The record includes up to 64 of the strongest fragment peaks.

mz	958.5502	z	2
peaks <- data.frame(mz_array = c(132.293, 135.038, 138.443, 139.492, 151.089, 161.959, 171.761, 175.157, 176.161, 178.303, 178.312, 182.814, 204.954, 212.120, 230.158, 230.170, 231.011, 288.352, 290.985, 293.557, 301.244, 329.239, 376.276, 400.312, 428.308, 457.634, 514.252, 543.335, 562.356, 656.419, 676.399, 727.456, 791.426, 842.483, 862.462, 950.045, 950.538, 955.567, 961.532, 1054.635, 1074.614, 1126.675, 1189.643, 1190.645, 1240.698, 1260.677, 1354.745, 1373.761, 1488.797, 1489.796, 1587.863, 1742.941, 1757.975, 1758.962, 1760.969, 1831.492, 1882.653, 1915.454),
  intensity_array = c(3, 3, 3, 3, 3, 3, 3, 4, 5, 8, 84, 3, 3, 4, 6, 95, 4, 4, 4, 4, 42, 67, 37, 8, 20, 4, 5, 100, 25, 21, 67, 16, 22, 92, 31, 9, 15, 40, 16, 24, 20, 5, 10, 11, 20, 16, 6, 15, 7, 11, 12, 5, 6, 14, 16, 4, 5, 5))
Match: [+229.1629]-VVDLADIVAN[+0.9840]NWK[+229.1629]
Confidence: very strong, 99%
Error: +2.0 ppm
Share of listed intensity explained: 78%
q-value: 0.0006
Measured neutral mass: 1915.086 Da
Residues whose order the peaks leave open: none
What each peak is: 230.170 -> whole tag, 301.244 -> a1, 329.239 -> b1, 376.276 -> y1, 400.312 -> a2, 428.308 -> b2, 543.335 -> b3, 562.356 -> y2, 656.419 -> b4, 676.399 -> y3, 727.456 -> b5, 791.426 -> y4, 842.483 -> b6, 862.462 -> y5, 955.567 -> b7, 961.532 -> y6, 1054.635 -> b8, 1074.614 -> y7, 1189.643 -> y8, 1190.645 -> y8 M+1, 1240.698 -> b10, 1260.677 -> y9, 1354.745 -> b11, 1373.761 -> y10, 1488.797 -> y11, 1489.796 -> y11 M+1, 1587.863 -> y12

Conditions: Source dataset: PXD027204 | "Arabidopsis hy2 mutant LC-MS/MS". organism=Arabidopsis thaliana. Experimental condition: strain: Col-4; material: seedlings; genotype: wild type; medium: half-strength Murashige and Skoog, 1% sucrose, agar; fraction: 5. For digestion, trypsin was used. Which instrument and fragmentation? Orbitrap Fusion Lumos and HCD.